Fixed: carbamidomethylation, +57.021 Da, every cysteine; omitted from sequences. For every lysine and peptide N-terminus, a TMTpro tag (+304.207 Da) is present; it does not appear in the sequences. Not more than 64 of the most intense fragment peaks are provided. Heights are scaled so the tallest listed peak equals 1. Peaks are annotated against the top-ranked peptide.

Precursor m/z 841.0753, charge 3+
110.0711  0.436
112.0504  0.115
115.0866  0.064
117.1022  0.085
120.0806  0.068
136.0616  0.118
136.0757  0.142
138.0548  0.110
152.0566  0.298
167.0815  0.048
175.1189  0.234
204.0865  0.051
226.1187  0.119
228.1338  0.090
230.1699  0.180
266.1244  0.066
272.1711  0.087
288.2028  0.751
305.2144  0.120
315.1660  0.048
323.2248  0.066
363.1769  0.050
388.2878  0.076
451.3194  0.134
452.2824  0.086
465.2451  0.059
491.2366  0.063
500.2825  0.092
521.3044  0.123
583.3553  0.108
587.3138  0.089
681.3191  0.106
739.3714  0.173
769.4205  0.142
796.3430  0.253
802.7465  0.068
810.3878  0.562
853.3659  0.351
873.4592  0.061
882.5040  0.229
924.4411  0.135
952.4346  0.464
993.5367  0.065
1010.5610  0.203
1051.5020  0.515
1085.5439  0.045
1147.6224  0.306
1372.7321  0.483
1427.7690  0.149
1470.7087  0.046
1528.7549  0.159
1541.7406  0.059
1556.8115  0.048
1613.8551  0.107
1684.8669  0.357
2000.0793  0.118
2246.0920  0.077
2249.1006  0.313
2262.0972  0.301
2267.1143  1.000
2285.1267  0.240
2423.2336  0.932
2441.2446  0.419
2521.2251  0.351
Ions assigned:
  175.1189 y1 +R
  288.2028 y2 +I
  500.2825 y4 +PD
  587.3138 y5 +S
  1470.7087 y12
  465.2451 b1 +C
  681.3191 b3 +TD
  796.3430 b4 +N(deam)
  853.3659 b5 +G
  952.4346 b6 +V
  1051.5020 b7 +V
  1541.7406 b11
  769.4205 y7-H3PO4
  882.5040 y8-H3PO4
  1010.5610 y9-H3PO4
  1147.6224 y10-H3PO4
  1372.7321 y12-H3PO4
  2249.1006 b18-H3PO4
  924.4411 a6
  363.1769 internal-PQH
  491.2366 internal-PQHQ
  110.0711 immonium H
  305.2144 tag ion
Possible peptides:
1. CTDN(deam)GVVPQHQLS(ph)ISPDIR, 90%
Formula: C97[13C]7H171N28[15N]2O38PS
Monoisotopic mass: 2520.2004 Da
Precursor error: +1.4 ppm
Matched intensity: 42%
Bond coverage: 11 of 18
Source protein: Adenylate cyclase type 9 (Adcy9, M0R5U4)
Protein positions: 1265-1283
Observed mass: 2520.204 Da

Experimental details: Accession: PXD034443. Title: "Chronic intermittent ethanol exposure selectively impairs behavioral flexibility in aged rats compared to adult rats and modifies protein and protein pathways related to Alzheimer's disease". The sample comes from Rattus norvegicus. Sample conditions: material: hippocampus; time: young adult (8 weeks old at start); extract: phosphopeptide enrichment; tmt mix: ethanol gavage and water gavage rats; fraction: 10. Protease used: trypsin. Tandem mass spectra were obtained on Q Exactive HF.